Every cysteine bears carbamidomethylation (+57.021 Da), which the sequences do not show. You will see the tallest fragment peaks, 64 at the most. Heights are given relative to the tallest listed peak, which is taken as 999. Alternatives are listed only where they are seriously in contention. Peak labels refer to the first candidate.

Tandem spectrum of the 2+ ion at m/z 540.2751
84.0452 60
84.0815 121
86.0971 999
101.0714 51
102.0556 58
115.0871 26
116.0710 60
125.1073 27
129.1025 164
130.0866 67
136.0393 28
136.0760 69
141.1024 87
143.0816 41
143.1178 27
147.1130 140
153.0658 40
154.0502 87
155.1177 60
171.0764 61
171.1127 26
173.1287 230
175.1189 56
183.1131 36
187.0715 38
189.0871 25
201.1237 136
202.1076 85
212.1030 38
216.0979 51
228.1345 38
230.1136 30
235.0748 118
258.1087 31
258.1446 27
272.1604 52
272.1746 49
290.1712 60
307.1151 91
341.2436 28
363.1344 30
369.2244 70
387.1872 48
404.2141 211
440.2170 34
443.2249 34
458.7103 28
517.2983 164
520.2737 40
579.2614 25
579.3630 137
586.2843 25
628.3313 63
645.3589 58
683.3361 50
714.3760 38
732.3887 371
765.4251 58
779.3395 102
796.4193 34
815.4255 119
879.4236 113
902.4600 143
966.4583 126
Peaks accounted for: 86.0971 -> L/I immonium, 732.3887 -> y6, 173.1287 -> a2, 404.2141 -> y3, 129.1025 -> y1-18, 517.2983 -> y4, 902.4600 -> y8-64, 147.1130 -> y1, 201.1237 -> b2, 966.4583 -> y8, 84.0815 -> K-17 immonium, 815.4255 -> y7-64, 235.0748 -> int(SM(+15.99)), 879.4236 -> y7, 130.0866 -> y1-17, 628.3313 -> y5-17, 84.0452 -> Q-17 immonium, 290.1712 -> y2, 645.3589 -> y5, 272.1604 -> y2-18, 101.0714 -> Q immonium, 216.0979 -> int(SQ), 387.1872 -> y3-17, 714.3760 -> y6-18, 228.1345 -> int(LN), 183.1131 -> b2-18, 443.2249 -> int(SQLN), 440.2170 -> y7^2+, 258.1087 -> int(NE(+14.02)), 363.1344 -> int(M(+15.99)SQ), 230.1136 -> int(NE(+14.02)-28)
Proposed sequence: LSM(+15.99)SQLNE(+14.02)K (0.90)
PTMs: oxidation on M3 and methylation on E8; Theoretical neutral mass: 1078.5329 Da; Intensity explained: 70%; Cleavages seen: 8 of 8; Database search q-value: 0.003; Measured neutral mass: 1078.536 Da; Order taken from the database: none

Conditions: The study's record names Homo sapiens and Mus musculus. C2 myotube lysate incubated with Ni-NTA beads carrying His-tagged FLNc d1-3 or d18-21; elution in Laemmli buffer, SDS-PAGE, one band per lane, in-gel tryptic digest; nano-LC (µPAC C18, 1 h gradient) on Q Exactive Plus, HCD. Sample conditions: strain: C2 myotubes; material: myotube lysate pull-down eluate (gel band). The sample was digested using trypsin. Fragment m/z values are singly charged equivalents where a charge could be assigned, and as recorded otherwise.